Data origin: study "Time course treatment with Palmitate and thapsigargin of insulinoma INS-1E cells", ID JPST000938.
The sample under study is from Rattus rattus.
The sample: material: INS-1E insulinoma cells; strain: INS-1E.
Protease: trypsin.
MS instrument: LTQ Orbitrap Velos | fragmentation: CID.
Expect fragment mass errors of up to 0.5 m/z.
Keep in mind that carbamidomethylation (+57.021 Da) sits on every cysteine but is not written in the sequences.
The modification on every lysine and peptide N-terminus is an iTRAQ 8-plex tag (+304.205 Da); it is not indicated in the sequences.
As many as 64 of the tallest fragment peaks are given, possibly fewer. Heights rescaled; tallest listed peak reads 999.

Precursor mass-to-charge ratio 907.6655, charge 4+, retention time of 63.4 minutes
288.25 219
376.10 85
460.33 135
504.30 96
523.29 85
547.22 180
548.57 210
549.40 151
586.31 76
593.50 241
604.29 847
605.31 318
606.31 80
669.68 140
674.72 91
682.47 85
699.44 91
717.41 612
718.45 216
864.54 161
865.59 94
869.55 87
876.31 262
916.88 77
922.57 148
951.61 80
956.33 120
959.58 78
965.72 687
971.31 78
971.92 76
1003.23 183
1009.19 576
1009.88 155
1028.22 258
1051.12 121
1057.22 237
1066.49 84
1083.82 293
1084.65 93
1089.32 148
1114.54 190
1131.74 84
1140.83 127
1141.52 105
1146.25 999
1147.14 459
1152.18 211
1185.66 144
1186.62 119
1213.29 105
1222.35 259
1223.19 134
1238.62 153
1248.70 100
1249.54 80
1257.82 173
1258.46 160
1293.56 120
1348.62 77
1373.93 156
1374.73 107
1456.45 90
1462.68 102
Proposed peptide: AFTGSTSSAAYNPDYHSDNPSSDSFLGSGDIR
Confidence: 0.99
Not ruled out: none in contention
Molecular formula: C148[13C]7H227N42[15N]O58
Precursor mass error: -0.3 ppm
Explained intensity: 53%
Cleavages seen: 17 of 31
Marked peaks:
288.25: y2+
460.33: y4+
523.29: b2+
547.22: y5+
586.31: y6-H2O+
593.50: b10++
604.29: y6+
605.31: y6+ 13C
699.44: y7-H2O+
717.41: y7+
718.45: y7+ 13C
864.54: y8+
865.59: y8+ 13C
869.55: b6+
951.61: y9+
1066.49: y10+
1083.82: y20++
1089.32: b18++
1114.54: b9+
1140.83: y21++
1146.25: b19++
1185.66: b10+
1186.62: b10+ 13C
1222.35: y22++
1248.70: y23-H2O++
1257.82: y23++
1293.56: y24++
1348.62: b11+
1456.45: b25++
1462.68: b12+